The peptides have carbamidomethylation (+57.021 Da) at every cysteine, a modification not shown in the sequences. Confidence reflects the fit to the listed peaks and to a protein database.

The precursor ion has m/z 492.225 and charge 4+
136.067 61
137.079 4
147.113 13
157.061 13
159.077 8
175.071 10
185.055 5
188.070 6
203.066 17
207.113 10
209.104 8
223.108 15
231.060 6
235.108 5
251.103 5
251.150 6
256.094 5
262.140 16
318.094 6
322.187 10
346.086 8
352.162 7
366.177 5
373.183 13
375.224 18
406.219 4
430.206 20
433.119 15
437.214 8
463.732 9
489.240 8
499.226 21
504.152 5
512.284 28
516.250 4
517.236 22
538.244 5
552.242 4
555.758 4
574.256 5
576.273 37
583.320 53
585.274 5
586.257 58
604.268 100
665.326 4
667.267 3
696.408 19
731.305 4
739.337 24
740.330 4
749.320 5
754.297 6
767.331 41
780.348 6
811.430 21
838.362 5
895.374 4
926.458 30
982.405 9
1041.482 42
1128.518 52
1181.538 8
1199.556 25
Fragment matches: 147.113 -> y1+ | 262.140 -> y2+ | 375.224 -> y3+ | 512.284 -> y4+ | 583.320 -> y5+ | 696.408 -> y6+ | 811.430 -> y7+ | 406.219 -> y7++ | 926.458 -> y8+ | 463.732 -> y8++ | 1041.482 -> y9+ | 1128.518 -> y10+ | 1199.556 -> y11+ | 373.183 -> b3+ | 430.206 -> b4+ | 517.236 -> b5+ | 604.268 -> b6+ | 767.331 -> b7+ | 838.362 -> b8+ | 555.758 -> y10-H2O++ | 1181.538 -> y11-H2O+ | 499.226 -> b5-H2O+ | 586.257 -> b6-H2O+ | 749.320 -> b7-H2O+ | 489.240 -> a5+ | 576.273 -> a6+ | 739.337 -> a7+ | 157.061 -> internal SS-H2O | 159.077 -> internal AS | 175.071 -> internal SS | 185.055 -> internal SD-H2O | 203.066 -> internal SD | 207.113 -> internal YA-CO | 209.104 -> internal AH | 223.108 -> internal SY-CO | 231.060 -> internal DD | 235.108 -> internal YA | 251.103 -> internal SY | 251.150 -> internal HL | 318.094 -> internal SDD | 322.187 -> internal IAH | 346.086 -> internal DDD | 366.177 -> internal HLD | 433.119 -> internal SDDD | 437.214 -> internal DIAH
Top hit: RSEGSSYASDDDIAHLDK - near certain
Mods: none
Calculated mass: 1964.8712 Da
Protein match: Uncharacterized protein (SMACR_03887, A0A8S8ZSC4)
Protein positions: 66-83
Species: Sordaria macrospora

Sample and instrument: The biological material was derived from Sordaria macrospora. Conditions of this sample: strain: R19027 (wild type); genotype: wild type; genome: PRJNA391581; material: mycelium; time: 7 days; medium: BMM liquid medium; method: trypsin digestion, pH 8. Proteins were subjected to digestion with trypsin.